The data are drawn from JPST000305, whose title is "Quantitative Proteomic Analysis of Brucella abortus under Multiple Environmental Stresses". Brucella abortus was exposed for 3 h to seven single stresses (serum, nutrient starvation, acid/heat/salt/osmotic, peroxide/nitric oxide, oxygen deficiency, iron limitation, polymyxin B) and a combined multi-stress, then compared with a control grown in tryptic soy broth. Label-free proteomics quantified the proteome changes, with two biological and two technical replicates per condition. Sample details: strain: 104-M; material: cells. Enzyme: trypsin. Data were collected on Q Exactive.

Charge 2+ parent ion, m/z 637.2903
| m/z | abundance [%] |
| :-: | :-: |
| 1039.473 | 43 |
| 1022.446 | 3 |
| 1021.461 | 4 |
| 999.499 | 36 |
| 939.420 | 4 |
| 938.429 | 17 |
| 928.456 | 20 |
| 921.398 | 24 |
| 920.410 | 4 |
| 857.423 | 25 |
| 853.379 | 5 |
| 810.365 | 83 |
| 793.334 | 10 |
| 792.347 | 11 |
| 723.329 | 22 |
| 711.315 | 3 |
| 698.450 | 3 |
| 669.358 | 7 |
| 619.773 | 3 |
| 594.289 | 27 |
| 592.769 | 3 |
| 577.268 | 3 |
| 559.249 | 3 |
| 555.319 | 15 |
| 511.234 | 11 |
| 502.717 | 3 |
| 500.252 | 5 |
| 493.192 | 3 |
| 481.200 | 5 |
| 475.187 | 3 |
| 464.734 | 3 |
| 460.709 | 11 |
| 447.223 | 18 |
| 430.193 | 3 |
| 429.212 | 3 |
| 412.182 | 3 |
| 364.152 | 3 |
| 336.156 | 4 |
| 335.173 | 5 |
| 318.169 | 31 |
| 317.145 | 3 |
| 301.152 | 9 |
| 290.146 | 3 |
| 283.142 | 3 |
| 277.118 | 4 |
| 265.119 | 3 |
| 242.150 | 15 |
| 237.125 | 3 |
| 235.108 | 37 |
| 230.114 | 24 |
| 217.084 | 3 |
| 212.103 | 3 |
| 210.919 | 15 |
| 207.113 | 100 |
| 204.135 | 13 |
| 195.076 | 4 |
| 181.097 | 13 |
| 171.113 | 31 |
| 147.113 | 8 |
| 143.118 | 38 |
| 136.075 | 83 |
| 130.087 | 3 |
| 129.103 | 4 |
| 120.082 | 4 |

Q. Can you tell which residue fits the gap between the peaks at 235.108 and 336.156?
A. Subtraction gives 101.048, which matches the residue mass of threonine (T) (101.048).

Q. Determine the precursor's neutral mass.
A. 1272.566 Da = 2 × (m/z − 1.00728).

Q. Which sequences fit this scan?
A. AYTQSEFENGK
Estimated probability: 0.99

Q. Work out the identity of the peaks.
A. y1 = 147.11, y2 = 204.14, y4 = 447.22, y5 = 594.29, y6 = 723.33, y7 = 810.37, y8 = 938.43, y9 = 1039.47, b2 = 235.11, b3 = 336.16, y1-H2O = 129.10, y1-NH3 = 130.09, y3-NH3 = 301.15, y4-H2O = 429.21, y4-NH3 = 430.19, y5-NH3 = 577.27, y7-H2O = 792.35, y7-NH3 = 793.33, y8-H2O = 920.41, y8-NH3 = 921.40, y8-H2O²⁺ = 460.71, y9-H2O = 1021.46, y9-NH3 = 1022.45, y9-H2O²⁺ = 511.23, y10-H2O²⁺ = 592.77, a2 = 207.11, internal TQ-H2O = 212.10, internal SE = 217.08, internal TQ = 230.11, internal YT-CO = 237.13, internal YT = 265.12, internal EF = 277.12, internal TQS = 317.15, internal SEF = 364.15, internal SEFE = 493.19, F immonium = 120.08, Y immonium = 136.08

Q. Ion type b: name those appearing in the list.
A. b2 and b3.